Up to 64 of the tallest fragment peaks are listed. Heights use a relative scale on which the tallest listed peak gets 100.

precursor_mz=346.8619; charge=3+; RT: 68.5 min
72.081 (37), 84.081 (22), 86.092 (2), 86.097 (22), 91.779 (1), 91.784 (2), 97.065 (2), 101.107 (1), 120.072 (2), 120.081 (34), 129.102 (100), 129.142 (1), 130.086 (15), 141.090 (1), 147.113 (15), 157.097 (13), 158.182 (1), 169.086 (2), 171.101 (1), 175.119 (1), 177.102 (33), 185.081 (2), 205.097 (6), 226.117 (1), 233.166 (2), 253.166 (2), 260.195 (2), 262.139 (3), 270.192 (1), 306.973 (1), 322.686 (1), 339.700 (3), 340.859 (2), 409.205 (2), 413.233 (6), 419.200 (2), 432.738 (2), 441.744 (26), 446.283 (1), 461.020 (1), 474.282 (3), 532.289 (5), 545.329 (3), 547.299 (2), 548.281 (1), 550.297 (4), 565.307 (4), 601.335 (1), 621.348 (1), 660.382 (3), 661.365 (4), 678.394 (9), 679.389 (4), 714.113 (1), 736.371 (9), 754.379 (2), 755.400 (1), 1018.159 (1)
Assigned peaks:
ion	m/z
y1 +K	147.113
y2 +D	262.139
y3 +F	409.205
y4 +R	565.307
y5 +I	678.394
y5++	339.700
y6++ +F	413.233
y7++ +G	441.744
b2 +GV	157.097
y1-NH3	130.086
y4-H2O	547.299
y4-NH3	548.281
y5-H2O	660.382
y5-NH3	661.365
y7-H2O++	432.738
a2	129.102
prec-H2O+++	340.859
int(GF-CO)	177.102
int(GF)	205.097
int(IR)	270.192
int(RFD)	419.200
int(GFIR)	474.282
int(IRFD)	532.289
immonium V	72.081
immonium K-NH3	84.081
immonium L/I	86.097
immonium K	101.107
immonium F	120.081
Peptide: GVGFIRFDK (confidence 0.99)
Modifications: none | Formula: C49H75N13O12 | Theoretical neutral mass: 1037.5658 Da | Precursor error: -1.9 ppm | Backbone bonds with an ion: 7 of 8 | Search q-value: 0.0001 | Order not shown by the fragments: G1-V2

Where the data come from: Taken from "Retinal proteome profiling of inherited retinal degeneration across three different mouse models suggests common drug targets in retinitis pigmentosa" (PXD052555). The sample was taken from Mus musculus. Digestion protease: trypsin. MS/MS on Q Exactive, fragmentation by HCD.